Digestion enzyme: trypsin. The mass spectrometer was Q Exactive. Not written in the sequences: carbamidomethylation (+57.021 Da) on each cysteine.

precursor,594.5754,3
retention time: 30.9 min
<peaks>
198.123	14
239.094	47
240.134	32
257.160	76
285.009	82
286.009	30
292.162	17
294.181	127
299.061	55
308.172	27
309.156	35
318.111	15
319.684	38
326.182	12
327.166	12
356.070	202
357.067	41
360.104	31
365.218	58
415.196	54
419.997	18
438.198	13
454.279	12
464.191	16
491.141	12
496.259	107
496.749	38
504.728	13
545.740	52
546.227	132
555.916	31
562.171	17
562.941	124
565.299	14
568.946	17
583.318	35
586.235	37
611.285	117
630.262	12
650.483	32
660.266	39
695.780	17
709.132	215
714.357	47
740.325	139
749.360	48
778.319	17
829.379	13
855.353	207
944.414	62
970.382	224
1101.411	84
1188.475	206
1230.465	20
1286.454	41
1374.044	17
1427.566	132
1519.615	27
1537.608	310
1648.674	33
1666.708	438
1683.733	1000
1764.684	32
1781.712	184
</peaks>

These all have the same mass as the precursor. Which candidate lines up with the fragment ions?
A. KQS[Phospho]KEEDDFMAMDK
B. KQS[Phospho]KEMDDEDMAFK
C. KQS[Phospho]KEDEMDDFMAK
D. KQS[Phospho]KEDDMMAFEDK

KQS[Phospho]KEMDDEDMAFK (B).

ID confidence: 0.99
Assigned peaks: 240.134 = b2-NH3, 257.160 = b2, 292.162 = b5-H3PO4(2+), 294.181 = y2, 318.111 = DMA internal, 326.182 = b3-H3PO4, 360.104 = DDE internal, 365.218 = y3, 415.196 = b7-H3PO4(2+), 454.279 = b4-H3PO4, 491.141 = EMDD internal, 496.259 = y4, 583.318 = b5-H3PO4, 611.285 = y5, 660.266 = b11-H3PO4(2+), 695.780 = b12-H3PO4(2+), 714.357 = b6-H3PO4, 740.325 = y6, 778.319 = y13-H3PO4(2+), 829.379 = b7-H3PO4, 855.353 = y7, 944.414 = b8-H3PO4, 970.382 = y8, 1101.411 = y9, 1188.475 = b10-H3PO4, 1230.465 = y10, 1286.454 = b10, 1427.566 = y12-H3PO4, 1781.712 = parent